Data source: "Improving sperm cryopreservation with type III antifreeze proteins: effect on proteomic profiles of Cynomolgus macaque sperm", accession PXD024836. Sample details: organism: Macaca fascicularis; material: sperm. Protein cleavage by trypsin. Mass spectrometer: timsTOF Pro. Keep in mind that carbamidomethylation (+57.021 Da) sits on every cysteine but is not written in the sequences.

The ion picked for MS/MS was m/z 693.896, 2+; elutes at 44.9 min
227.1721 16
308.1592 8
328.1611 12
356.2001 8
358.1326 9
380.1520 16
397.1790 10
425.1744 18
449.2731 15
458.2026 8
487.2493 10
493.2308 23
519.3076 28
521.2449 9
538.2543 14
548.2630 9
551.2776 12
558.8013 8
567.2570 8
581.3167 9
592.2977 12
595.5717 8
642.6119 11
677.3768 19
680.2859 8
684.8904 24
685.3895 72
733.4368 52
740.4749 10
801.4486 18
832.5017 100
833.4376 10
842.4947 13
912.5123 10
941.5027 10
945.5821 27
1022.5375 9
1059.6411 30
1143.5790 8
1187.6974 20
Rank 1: QAQNIVTLATSIK (99%)
PTMs: none
Chemical formula: C60H107N17O20
Calculated monoisotopic mass: 1385.7878 Da
Cleavages seen: 6 of 12
Precursor neutral mass: 1385.777 Da
Explained peaks: {"519.3076": "y5+", "733.4368": "y7+", "832.5017": "y8+", "945.5821": "y9+", "1059.6411": "y10+", "1187.6974": "y11+", "328.1611": "b3+", "425.1744": "b4-NH3+", "538.2543": "b5-NH3+", "1022.5375": "b10-H2O+", "684.8904": "parent-H2O++", "685.3895": "parent-NH3++"}